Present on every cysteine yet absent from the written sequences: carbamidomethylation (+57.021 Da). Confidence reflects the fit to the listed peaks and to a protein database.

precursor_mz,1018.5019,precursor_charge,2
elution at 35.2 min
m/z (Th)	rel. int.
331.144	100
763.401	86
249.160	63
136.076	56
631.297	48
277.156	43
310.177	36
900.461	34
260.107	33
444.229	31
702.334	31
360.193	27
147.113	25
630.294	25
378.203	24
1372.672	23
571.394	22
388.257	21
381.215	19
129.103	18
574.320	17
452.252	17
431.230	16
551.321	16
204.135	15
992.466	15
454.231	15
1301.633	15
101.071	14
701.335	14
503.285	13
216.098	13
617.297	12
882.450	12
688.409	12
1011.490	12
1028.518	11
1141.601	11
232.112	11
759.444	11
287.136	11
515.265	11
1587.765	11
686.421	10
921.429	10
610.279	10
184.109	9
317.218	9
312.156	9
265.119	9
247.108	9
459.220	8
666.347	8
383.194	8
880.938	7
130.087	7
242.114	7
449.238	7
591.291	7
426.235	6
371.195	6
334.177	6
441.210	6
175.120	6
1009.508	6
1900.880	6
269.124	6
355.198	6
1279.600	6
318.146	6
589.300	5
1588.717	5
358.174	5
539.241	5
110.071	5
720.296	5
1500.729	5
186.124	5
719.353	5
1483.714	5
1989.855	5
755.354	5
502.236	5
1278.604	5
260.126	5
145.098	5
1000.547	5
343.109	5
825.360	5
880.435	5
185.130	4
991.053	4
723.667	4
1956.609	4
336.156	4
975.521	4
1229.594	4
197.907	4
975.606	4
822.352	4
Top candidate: LYTASQACLQHPDVAAYK [almost certain, 99%]
Molecular formula: C90H138N24O28S
Monoisotopic mass: 2034.9833 Da
Mass error: +2.9 ppm
Protein match: Catenin alpha-1 (CTNNA1, P35221)
Location: 221-238
Taxon: Homo sapiens
Order not fixed by the main ion series: L1-Y2
Fragment annotation: y1 at 147.113, y2 at 310.177, y3 at 381.215, y4 at 452.252, y5 at 551.321, y6 at 666.347, y7 at 763.401, y8 at 900.461, y9 at 1028.518, y10 at 1141.601, y11 at 1301.633, y12 at 1372.672, y13 at 1500.729, y14 at 1587.765, y16^2+ at 880.435, b2 at 277.156, b3 at 378.203, b4 at 449.238, y1-18 at 129.103, y1-17 at 130.087, y8-18 at 882.450, y9-17 at 1011.490, y13-17 at 1483.714, b3-18 at 360.193, b4-18 at 431.230, a2 at 249.160, internal-SQ at 216.098, internal-TAS-18 at 242.114, internal-YT-18 at 247.108, internal-TAS at 260.126, internal-YT at 265.119, internal-ASQ-18 at 269.124, internal-ASQ at 287.136, internal-PDV at 312.156, internal-YTA-18 at 318.146, internal-YTA at 336.156, internal-ASQA at 358.174, internal-PDVA at 383.194, internal-PDVAA at 454.231, internal-CLQH at 539.241, internal-PDVAAY at 617.297, immonium Q at 101.071, immonium H at 110.071, immonium Y at 136.076, y16^2+ iso1 at 880.938

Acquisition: Species of origin: Homo sapiens. Conditions of this sample: clinical group: histologically normal; time: adult; material: kidney; extract: basic reversed-phase peptide fractionation; method: basic reversed-phase fractionation, LTQ Orbitrap Velos; fraction: 23. Precursors were fragmented using HCD.